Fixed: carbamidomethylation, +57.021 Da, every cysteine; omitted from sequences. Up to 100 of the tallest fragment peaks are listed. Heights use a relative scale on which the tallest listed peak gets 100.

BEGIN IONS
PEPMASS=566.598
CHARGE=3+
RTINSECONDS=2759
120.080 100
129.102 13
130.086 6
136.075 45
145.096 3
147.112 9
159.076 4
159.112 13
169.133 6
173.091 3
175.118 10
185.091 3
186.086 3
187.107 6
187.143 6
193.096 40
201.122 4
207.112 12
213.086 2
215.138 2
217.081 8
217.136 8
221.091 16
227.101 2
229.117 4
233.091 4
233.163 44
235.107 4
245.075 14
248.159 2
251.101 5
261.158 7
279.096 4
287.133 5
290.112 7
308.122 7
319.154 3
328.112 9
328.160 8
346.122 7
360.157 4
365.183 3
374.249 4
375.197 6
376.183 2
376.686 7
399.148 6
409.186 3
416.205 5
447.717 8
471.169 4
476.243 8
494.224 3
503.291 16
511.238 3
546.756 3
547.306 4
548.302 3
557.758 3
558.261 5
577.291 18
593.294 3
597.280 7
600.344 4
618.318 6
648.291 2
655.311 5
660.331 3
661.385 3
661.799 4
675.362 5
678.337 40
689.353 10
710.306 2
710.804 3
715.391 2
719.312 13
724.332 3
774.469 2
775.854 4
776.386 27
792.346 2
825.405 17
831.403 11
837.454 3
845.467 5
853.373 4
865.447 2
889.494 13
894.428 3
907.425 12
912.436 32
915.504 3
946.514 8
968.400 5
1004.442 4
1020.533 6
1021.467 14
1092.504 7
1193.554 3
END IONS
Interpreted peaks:
120.08	F immonium
129.10	y1-H2O
130.09	y1-NH3
147.11	y1
201.12	y2-NH3
233.16	a2
261.16	b2
287.13	internal TAN
328.11	internal DET-H2O
346.12	internal DET
374.25	y3
376.18	b3
503.29	y4
511.24	y9++
546.76	y10++
597.28	y11++
618.32	y5
661.80	y12++
689.35	y6
710.31	y13-H2O++
710.80	y13-NH3++
719.31	y13++
775.85	y14++
776.39	y7
907.43	y8
1004.44	y9-NH3
1021.47	y9
1092.50	y10
1193.55	y11
Candidate sequences:
- FLDETANMSADERAK | 0.99
Modifications: none
Elemental formula: C70H112N20O27S
Backbone bonds with an ion: 13 of 14
Source protein: Ubiquitin carboxyl-terminal hydrolase (UCHL1, A0A671YXK2)
Likely co-fragmented peptide: SVTGIQGELTK [z=2] - b2 187.11, y2 248.16, y5 547.31, y6 675.36, y8 845.47, y9 946.51

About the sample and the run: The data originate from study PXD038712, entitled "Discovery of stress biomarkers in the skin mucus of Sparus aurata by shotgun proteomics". Biological source: Sparus aurata. Experimental condition: material: skin mucus; treatment: hypoxia. Cleavage enzyme: trypsin. Measured on Q Exactive.